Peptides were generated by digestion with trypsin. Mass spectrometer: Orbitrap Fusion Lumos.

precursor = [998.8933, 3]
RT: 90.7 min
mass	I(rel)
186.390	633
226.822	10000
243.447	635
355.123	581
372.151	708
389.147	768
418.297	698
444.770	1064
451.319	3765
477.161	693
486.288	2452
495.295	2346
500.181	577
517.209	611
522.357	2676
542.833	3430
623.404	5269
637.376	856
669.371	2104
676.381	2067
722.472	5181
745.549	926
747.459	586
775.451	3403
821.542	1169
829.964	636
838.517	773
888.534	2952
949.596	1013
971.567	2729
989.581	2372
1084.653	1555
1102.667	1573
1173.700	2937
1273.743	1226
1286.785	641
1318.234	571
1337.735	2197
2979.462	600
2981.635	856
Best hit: [+304.2071]-IEEVLTLALQNEPSGM[+15.9949]QVVTAK[+304.2071] [99%]
Mods: a TMTpro tag on the N-terminus, oxidation on M16 and a TMTpro tag on K22 | Elemental formula: C119[13C]14H226N28[15N]4O42S | Theoretical neutral mass: 2993.6604 Da | Error: -0.8 ppm | Cleavages seen: 15 of 21 | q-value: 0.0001 | Observed mass: 2993.658 Da
Assigned peaks: y1 (451.319), y2 (522.357), y3 (623.404), y4 (722.472), y5 (821.542), y6 (949.596), y10 (1337.735), y10++ (669.371), b1 (418.297), b3 (676.381), b4 (775.451), b5 (888.534), b6 (989.581), b7 (1102.667), b8 (1173.700), b9 (1286.785), y10-CH4SO (1273.743), y10-CH4SO++ (637.376), b6-H2O (971.567), b7-H2O (1084.653), a4 (747.459), internal QNE (372.151), internal PSGM[+15.9949] (389.147), internal PSGM[+15.9949]Q (517.209)